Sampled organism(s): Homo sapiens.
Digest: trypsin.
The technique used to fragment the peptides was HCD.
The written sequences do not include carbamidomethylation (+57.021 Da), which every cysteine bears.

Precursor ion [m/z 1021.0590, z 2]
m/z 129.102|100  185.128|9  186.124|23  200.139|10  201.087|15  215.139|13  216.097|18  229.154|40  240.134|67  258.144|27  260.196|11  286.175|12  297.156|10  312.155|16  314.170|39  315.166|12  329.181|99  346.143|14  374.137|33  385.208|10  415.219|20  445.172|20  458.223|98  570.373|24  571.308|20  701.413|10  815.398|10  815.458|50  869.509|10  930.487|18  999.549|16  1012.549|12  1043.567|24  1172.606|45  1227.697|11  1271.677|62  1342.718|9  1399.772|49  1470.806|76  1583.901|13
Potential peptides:
1. [Carbamyl]-TLAEIAKVELDNMPLRGK - 0.99
PTMs: carbamylation on the N-terminus
Chemical formula: C88H153N25O28S
Calculated monoisotopic mass: 2040.1038 Da
Share of listed intensity explained: 77%
Protein: Non-POU domain-containing octamer-binding protein (NONO, Q15233)
Residues: 120-137
Matched peaks:
m/z 129.102|100 [y1-H2O]  185.128|9 [internal LA]  186.124|23 [y2-H2O]  200.139|10 [internal AK]  201.087|15 [internal AE]  215.139|13 [?]  216.097|18 [?]  229.154|40 [?]  240.134|67 [b2-H2O]  258.144|27 [b2]  260.196|11 [?]  286.175|12 [?]  297.156|10 [?]  312.155|16 [?]  314.170|39 [internal LAE]  315.166|12 [?]  329.181|99 [b3]  346.143|14 [?]  374.137|33 [?]  385.208|10 [internal AEIA]  415.219|20 [?]  445.172|20 [?]  458.223|98 [b4]  570.373|24 [y5]  571.308|20 [b5]  701.413|10 [y6]  815.398|10 [?]  815.458|50 [y7]  869.509|10 [b8]  930.487|18 [y8]  999.549|16 [?]  1012.549|12 [precursor-NH3++]  1043.567|24 [y9]  1172.606|45 [y10]  1227.697|11 [?]  1271.677|62 [y11]  1342.718|9 [?]  1399.772|49 [y12]  1470.806|76 [y13]  1583.901|13 [y14]